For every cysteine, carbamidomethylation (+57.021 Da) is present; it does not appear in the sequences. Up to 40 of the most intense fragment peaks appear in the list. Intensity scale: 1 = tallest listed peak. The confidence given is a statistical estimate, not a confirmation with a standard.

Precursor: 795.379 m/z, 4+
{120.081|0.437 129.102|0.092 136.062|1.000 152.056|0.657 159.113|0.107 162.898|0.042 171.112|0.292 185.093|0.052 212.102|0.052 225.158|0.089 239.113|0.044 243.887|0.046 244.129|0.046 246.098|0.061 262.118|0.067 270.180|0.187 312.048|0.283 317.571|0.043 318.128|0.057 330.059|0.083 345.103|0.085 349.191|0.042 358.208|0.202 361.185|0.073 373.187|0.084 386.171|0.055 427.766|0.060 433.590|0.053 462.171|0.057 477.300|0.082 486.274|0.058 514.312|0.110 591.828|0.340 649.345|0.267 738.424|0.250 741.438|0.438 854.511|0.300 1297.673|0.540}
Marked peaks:
m/z 120.081: imm F
m/z 129.102: y1-H2O
m/z 171.112: b2
m/z 212.102: internal PN
m/z 244.129: y2-NH3
m/z 262.118: internal FN
m/z 270.180: b3
m/z 345.103: internal N(+0.98)GGD
m/z 358.208: y3
m/z 361.185: internal VFN
m/z 427.766: y7++
m/z 477.300: y8++
m/z 514.312: y4
m/z 591.828: y11++
m/z 649.345: y12++
m/z 741.438: y6
m/z 854.511: y7
m/z 1297.673: y12
Top hit: IGVFNT(+79.97)SGGSHSGQNSGTLN(+0.98)GGDVINLRPNK
Reliability: strong
Alternatives: none
Modifications: phosphorylation on T6 and deamidation on N20; Formula: C129H209N42O50P; Matched intensity: 54%; Protein's organism: Homo sapiens

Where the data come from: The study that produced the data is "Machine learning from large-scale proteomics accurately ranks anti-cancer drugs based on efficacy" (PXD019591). Organism: Homo sapiens. The protease used was trypsin. Note that the instrument was Q Exactive Plus.